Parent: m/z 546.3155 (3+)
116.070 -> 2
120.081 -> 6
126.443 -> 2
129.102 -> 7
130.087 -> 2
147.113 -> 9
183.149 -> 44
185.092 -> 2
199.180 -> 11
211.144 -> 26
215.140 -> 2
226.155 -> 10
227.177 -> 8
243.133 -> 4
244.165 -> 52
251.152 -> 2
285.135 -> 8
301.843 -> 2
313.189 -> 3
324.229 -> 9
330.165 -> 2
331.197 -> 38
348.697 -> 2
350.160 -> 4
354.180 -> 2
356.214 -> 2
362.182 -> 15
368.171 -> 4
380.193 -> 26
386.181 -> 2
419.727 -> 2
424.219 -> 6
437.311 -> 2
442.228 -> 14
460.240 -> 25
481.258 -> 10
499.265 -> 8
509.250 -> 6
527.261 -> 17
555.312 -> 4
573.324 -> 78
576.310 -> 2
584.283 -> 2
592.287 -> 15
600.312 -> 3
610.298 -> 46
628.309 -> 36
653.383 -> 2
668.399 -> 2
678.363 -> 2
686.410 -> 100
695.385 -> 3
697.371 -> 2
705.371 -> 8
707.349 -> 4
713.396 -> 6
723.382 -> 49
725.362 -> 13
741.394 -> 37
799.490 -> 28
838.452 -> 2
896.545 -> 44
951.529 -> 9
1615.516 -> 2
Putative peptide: ELHFTIPLLLESPK - very high
Formula: C78H125N17O21 | Theoretical neutral mass: 1635.9236 Da | Intensity explained: 90% | Source protein: Geranylgeranyl transferase type-2 subunit alpha (SMACR_02326, A0A8S8ZYE0) | Taxon: Sordaria macrospora
Fragment annotation:
* 147.11 = y1
* 244.17 = y2
* 331.20 = y3
* 460.24 = y4
* 573.32 = y5
* 686.41 = y6
* 799.49 = y7
* 896.55 = y8
* 243.13 = b2
* 380.19 = b3
* 527.26 = b4
* 628.31 = b5
* 741.39 = b6
* 838.45 = b7
* 419.73 = b7 2+
* 951.53 = b8
* 129.10 = y1-H2O
* 130.09 = y1-NH3
* 226.16 = y2-H2O
* 313.19 = y3-H2O
* 442.23 = y4-H2O
* 555.31 = y5-H2O
* 668.40 = y6-H2O
* 362.18 = b3-H2O
* 509.25 = b4-H2O
* 610.30 = b5-H2O
* 723.38 = b6-H2O
* 215.14 = a2
* 499.27 = a4
* 600.31 = a5
* 713.40 = a6
* 183.15 = int. IP-CO
* 185.09 = int. SP
* 199.18 = int. LL-CO
* 211.14 = int. IP
* 227.18 = int. LL
* 251.15 = int. LH
* 285.14 = int. HF
* 324.23 = int. IPL
* 330.17 = int. LES
* 368.17 = int. HFT-H2O
* 386.18 = int. HFT
* 437.31 = int. IPLL
* 653.38 = int. PLLLES
* 120.08 = F immonium

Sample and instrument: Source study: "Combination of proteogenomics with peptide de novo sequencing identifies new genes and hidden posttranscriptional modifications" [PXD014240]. The biological material was derived from Sordaria macrospora. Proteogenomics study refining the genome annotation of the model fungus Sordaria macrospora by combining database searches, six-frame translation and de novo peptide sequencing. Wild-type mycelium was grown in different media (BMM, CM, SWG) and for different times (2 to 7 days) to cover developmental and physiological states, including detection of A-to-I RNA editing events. Sample conditions: strain: R19027 (wild type); genotype: wild type; genome: PRJNA391581; material: mycelium; time: 7 days; medium: BMM liquid medium; method: trypsin digestion, pH 8. enzyme=trypsin.